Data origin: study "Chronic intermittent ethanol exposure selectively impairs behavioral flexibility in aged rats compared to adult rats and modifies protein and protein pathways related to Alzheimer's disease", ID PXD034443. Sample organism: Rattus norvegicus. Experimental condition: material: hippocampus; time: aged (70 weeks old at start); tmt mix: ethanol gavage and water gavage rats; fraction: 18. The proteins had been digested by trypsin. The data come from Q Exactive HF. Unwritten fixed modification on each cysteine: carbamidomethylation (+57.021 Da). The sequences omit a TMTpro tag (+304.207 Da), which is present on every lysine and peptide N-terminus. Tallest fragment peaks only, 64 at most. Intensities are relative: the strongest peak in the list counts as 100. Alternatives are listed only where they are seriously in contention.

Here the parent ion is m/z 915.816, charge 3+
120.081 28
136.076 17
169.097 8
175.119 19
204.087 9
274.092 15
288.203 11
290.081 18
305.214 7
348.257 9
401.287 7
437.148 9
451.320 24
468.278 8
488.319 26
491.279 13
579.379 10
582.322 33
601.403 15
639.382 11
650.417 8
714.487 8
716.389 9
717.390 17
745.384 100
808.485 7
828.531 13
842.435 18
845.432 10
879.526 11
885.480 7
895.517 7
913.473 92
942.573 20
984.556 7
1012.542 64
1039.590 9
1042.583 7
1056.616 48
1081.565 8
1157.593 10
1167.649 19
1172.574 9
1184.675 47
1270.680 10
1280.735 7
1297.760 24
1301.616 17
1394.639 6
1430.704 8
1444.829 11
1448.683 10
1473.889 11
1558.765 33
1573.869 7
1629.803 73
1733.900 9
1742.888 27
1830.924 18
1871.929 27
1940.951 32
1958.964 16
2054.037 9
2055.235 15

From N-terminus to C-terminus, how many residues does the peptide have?
It contains 20 residues.

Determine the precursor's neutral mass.
Subtract 1.00728 from the m/z and multiply the result by 3: 2744.426 Da.

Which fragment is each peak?
Imm-F 120.081
Imm-Y 136.076
PA internal 169.097
y1 175.119
y2 288.203
CE internal 290.081
cleaved tag 305.214
y3 401.287
CEF internal 437.148
b1 468.278
y4 488.319
b2 582.322
y5 601.403
y6 714.487
a3 717.390
b3 745.384
y7 828.531
b4 842.435
a5 885.480
b5 913.473
y8 942.573
b6 1012.542
y9-NH3 1039.590
y9 1056.616
y10-NH3 1167.649
b7 1172.574
y10 1184.675
y11-NH3 1280.735
y11 1297.760
b8 1301.616
y12 1444.829
b9 1448.683
y13 1573.869
y14 1733.900

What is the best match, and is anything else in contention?
YNYPAVCEFLQNNNLLSIIR (99%)

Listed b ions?
b1, b2, b3, b4, b5, b6, b7, b8 and b9.

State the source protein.
Serine/threonine-protein phosphatase 2B catalytic subunit beta isoform (Ppp3cb, P20651), residues 269 to 288.

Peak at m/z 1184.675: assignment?
Ion: y10. m/z: 1184.675. Corresponds to the last 10 residues (QNNNLLSIIR), charge 1+.